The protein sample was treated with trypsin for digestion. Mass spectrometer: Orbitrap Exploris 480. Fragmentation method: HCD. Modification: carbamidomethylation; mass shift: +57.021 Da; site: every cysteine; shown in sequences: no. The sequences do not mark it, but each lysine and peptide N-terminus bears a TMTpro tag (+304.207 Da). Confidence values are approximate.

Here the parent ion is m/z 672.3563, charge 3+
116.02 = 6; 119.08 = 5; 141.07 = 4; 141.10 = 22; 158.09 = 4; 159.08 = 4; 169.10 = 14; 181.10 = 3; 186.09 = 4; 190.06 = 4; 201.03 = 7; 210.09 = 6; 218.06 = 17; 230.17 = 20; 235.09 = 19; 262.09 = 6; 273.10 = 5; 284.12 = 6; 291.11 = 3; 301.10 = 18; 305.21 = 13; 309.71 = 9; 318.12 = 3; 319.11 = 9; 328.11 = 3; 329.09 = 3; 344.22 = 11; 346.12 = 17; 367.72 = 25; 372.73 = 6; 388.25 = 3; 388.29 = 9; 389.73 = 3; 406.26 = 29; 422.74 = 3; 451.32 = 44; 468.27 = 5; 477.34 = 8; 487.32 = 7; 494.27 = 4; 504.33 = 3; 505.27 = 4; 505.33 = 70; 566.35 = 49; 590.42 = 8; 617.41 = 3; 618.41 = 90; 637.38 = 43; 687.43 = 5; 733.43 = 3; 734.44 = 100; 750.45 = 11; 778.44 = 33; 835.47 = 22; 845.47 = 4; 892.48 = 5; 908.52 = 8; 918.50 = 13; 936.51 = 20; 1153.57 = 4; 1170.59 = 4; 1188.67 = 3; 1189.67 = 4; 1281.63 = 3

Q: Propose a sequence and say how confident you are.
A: TVLCGTCGQPADK
Reliability: 0.99

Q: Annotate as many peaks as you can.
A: {"141.07": "internal-GT-H2O", "141.10": "internal-PA-CO", "158.09": "internal-GQ-CO", "159.08": "internal-GT", "169.10": "internal-PA", "186.09": "internal-GQ", "190.06": "internal-CG-CO", "218.06": "internal-CG", "262.09": "internal-TC", "284.12": "internal-PAD", "301.10": "internal-CGT-H2O", "305.21": "intact tag", "319.11": "internal-CGT", "346.12": "internal-CGQ", "367.72": "y(4)²⁺", "406.26": "b(1)", "422.74": "y(5)-H2O²⁺", "451.32": "y(1)", "477.34": "a(2)", "487.32": "b(2)-H2O", "505.33": "b(2)", "566.35": "y(2)", "590.42": "a(3)", "618.41": "b(3)", "637.38": "y(3)", "734.44": "y(4)", "750.45": "a(4)", "778.44": "b(4)", "835.47": "b(5)", "845.47": "y(5)-NH3", "908.52": "a(6)", "918.50": "b(6)-H2O", "936.51": "b(6)", "1153.57": "b(8)", "1281.63": "b(9)"}

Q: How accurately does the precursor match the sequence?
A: Calculation gives m/z 672.3564, hence an error of -0.1 ppm.